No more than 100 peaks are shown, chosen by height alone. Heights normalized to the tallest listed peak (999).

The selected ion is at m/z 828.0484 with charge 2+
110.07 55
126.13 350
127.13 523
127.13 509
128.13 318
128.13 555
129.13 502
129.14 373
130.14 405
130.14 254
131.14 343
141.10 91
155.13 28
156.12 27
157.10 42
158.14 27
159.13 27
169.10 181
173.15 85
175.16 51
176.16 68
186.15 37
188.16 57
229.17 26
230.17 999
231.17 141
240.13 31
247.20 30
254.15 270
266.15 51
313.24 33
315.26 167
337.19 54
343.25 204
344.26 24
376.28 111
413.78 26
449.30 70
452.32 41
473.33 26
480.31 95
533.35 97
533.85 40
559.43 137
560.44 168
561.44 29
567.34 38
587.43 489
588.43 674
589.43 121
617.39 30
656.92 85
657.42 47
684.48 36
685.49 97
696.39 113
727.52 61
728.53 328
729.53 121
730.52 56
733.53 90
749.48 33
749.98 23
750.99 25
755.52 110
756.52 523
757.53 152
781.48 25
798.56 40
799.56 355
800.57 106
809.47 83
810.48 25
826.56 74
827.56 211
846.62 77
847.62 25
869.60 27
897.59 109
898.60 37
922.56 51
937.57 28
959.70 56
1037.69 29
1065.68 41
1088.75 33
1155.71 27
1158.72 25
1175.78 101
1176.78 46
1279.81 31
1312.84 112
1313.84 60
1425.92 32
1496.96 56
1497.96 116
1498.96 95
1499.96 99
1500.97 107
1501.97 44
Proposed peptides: {"[TMT6plex]-IHSEILK[TMT6plex]K[TMT6plex]": "confident"}
Formula: C68[13C]12H138N15[15N]3O18; Monoisotopic mass: 1654.0750 Da; Backbone bonds with an ion: 7 of 7; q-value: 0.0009; Neutral mass: 1654.082 Da
Annotation: 110.07 [imm(H)], 126.13 [reporter ion], 127.13 [reporter ion], 127.13 [reporter ion], 128.13 [reporter ion], 128.13 [reporter ion], 129.13 [reporter ion], 129.14 [reporter ion], 130.14 [reporter ion], 130.14 [reporter ion], 131.14 [reporter ion], 230.17 [intact tag], 231.17 [intact tag iso1], 315.26 [a1], 343.25 [b1], 344.26 [b1 iso1], 376.28 [y1], 452.32 [a2], 480.31 [b2], 567.34 [b3], 656.92 [y7++], 657.42 [y7++ iso1], 696.39 [b4], 733.53 [y2], 781.48 [a5], 809.47 [b5], 810.48 [b5 iso1], 846.62 [y3], 847.62 [y3 iso1], 922.56 [b6], 959.70 [y4], 1088.75 [y5], 1175.78 [y6], 1176.78 [y6 iso1], 1279.81 [b7], 1312.84 [y7], 1313.84 [y7 iso1]

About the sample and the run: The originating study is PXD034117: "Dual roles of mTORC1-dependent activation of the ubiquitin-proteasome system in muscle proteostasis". Taxon: Mus musculus. Recorded for this sample: material: skeletal muscle. Cleaved with trypsin. Mass spectrometer: Q Exactive HF.